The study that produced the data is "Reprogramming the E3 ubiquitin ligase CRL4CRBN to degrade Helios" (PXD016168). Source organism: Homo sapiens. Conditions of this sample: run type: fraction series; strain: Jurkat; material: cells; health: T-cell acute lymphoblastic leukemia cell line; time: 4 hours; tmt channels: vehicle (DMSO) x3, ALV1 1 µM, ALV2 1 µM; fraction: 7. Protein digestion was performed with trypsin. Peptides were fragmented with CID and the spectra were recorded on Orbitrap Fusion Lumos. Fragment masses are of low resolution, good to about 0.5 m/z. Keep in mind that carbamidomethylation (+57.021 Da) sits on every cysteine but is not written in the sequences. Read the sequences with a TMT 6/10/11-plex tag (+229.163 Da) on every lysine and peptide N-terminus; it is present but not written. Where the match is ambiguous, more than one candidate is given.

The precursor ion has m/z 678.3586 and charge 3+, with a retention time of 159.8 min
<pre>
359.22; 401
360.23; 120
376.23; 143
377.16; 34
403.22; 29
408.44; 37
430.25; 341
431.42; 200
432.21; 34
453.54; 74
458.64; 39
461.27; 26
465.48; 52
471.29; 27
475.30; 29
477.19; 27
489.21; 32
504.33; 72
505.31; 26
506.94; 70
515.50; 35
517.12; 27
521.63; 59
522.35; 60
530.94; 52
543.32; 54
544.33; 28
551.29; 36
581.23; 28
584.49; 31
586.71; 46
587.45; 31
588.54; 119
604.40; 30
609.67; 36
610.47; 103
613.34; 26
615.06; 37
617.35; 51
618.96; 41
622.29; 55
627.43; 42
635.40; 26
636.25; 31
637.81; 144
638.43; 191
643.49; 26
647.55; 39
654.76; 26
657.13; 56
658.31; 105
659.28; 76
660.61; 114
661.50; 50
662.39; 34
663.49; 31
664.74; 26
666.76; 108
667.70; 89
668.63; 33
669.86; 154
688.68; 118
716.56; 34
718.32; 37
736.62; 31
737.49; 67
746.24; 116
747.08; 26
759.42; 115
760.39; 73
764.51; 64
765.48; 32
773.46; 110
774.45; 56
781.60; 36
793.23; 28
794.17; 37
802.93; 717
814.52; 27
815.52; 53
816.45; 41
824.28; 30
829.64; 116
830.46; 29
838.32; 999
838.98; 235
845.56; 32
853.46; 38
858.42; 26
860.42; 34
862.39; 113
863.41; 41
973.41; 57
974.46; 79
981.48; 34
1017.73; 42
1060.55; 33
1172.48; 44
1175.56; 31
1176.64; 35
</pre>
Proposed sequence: DDSIISSLDVTDIAPSR
Probability correct: 90%
Modifications: only the fixed ones
Calculated mass: 2032.0527 Da
Mass error: +0.6 ppm
Intensity explained: 37%
Cleavages seen: 9 of 16
Precursor neutral mass: 2032.054 Da
Stretches of unproven order: D1-I5, S7-L8, P15-R17
Interpreted peaks: 359.22 (y3), 360.23 (y3 iso1), 430.25 (y4), 543.32 (y5), 588.54 (b9(2+)), 637.81 (b10(2+)), 658.31 (y6), 688.68 (b11(2+)), 746.24 (b12(2+)), 759.42 (y7), 760.39 (y7 iso1), 773.46 (b5), 774.45 (b5 iso1), 838.32 (b14(2+)), 858.42 (y8), 860.42 (b6), 1060.55 (b8), 1175.56 (b9)